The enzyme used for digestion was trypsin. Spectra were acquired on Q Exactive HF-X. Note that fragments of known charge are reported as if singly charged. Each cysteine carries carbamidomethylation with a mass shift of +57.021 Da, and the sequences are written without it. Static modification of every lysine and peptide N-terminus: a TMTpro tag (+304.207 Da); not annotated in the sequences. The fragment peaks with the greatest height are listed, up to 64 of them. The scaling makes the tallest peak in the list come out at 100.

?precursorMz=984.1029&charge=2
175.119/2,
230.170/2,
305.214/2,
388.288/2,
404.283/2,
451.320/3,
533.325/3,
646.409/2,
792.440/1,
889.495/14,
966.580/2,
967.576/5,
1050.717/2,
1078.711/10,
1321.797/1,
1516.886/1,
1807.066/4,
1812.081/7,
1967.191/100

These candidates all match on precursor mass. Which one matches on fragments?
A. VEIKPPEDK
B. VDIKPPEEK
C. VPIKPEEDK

It's A: VEIKPPEDK.

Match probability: 0.99
Annotation: intact tag (305.214), b1 (404.283), y1 (451.320), b2 (533.325), b3 (646.409), y4 (792.440), y5 (889.495), a4 (1050.717), b4 (1078.711), y6 (1321.797), b8 (1516.886), parent (1967.191)